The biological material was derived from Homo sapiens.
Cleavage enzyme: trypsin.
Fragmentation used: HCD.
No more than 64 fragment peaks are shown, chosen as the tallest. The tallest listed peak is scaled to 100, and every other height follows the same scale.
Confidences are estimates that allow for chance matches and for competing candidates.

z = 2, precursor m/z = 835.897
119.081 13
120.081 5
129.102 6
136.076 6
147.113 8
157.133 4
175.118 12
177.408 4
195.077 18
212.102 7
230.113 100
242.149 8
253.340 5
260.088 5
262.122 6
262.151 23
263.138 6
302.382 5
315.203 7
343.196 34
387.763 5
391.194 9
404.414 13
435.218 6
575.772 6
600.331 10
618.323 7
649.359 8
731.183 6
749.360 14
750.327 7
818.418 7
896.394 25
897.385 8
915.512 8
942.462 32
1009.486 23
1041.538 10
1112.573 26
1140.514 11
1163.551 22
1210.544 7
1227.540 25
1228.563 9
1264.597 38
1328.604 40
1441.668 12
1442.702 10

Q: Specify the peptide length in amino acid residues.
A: 14 residues.

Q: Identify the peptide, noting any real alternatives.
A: {"TQLTSMLM(+15.99)MNLESR": "confident"}

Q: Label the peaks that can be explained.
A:
  175.118 y1
  212.102 b2-H2O
  230.113 b2
  242.149 internal-QL
  262.151 y2
  315.203 a3
  343.196 b3
  391.194 y3
  618.323 y5
  749.360 y6
  896.394 y7
  1009.486 y8
  1140.514 y9
  1163.551 y10-CH4SO
  1227.540 y10
  1264.597 y11-CH4SO
  1328.604 y11
  1441.668 y12

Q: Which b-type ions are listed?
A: b2 and b3.

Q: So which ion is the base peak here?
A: The peak at m/z 230.113 is b2: the first 2 residues (TQ), charge 1+.

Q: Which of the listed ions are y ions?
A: y1, y2, y3, y5, y6, y7, y8, y9, y10, y11 and y12.